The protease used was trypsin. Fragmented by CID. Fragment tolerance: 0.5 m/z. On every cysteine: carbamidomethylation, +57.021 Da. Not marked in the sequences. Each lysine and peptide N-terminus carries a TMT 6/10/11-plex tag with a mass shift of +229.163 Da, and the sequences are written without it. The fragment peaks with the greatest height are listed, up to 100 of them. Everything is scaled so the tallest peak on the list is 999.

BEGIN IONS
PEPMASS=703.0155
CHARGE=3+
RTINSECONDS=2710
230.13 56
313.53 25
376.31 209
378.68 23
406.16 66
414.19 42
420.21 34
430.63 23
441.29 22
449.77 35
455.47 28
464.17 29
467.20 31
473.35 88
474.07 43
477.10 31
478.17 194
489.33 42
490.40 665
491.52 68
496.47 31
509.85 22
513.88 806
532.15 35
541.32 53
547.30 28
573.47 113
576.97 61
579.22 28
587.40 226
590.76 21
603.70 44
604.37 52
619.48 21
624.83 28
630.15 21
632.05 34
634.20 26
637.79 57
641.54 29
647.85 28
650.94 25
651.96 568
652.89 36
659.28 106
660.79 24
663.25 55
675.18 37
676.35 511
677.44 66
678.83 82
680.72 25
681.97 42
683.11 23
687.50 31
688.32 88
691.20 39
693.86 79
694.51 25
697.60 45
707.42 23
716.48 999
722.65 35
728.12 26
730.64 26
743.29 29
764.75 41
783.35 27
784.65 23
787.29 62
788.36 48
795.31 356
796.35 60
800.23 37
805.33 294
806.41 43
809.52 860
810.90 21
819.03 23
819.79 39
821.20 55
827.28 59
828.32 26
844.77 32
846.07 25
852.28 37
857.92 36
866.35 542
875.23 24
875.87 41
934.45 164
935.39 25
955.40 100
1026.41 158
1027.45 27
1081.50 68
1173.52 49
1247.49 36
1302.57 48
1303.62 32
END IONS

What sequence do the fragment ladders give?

Given a precursor m/z of 703.0155 and a charge of 3+, the neutral mass equals 2106.025 Da.

Start at 19.018 (water plus a proton) and follow the y series from the C-terminus:
y1 376.31: +357.29 = K(+229.16)
y2 490.40: +114.09 = N
y3 676.35: +185.95 = W
y4 805.33: +128.98 = E
y5 934.45: +129.12 = E
y6 1081.50: +147.05 = F
What remains between the final y ion and the whole peptide (MH+)? 1025.53 = a gap that this step does not resolve

Start at 1.007 (a proton) and follow the b series from the N-terminus:
b(n) 827.28: +826.27 = a gap that this step does not resolve
b(n) 955.40: +128.12 = Q
b(n) 1026.41: +71.01 = A
b(n) 1173.52: +147.11 = F
b(n) 1302.57: +129.05 = E

Putting the steps together: {826.27}QAFEEWNK. This is not a full sequence.

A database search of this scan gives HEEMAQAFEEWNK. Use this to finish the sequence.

[TMT6plex]-HEEMA accounts for the 826.27 gap (calc. 826.385).
Peptide mass: 2106.025 Da (calculated).

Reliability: confident, 99%
Marked peaks: y1 at 376.31, y2-NH3 at 473.35, b6++ or b2-H2O at 478.17, y2 at 490.40, y2 isotope at 491.52, b7++ at 513.88, y6++ at 541.32, b8++ at 587.40, b9++ at 651.96, y3-NH3 at 659.28, y3 at 676.35, y3 isotope at 677.44, b10++ at 716.48, y4 at 805.33, b11++ at 809.52, b5 at 827.28, b5 isotope at 828.32, b12++ at 866.35, y5 at 934.45, y5 isotope at 935.39, b6 at 955.40, b7 at 1026.41, b7 isotope at 1027.45, y6 at 1081.50, b8 at 1173.52, b9 at 1302.57, b9 isotope at 1303.62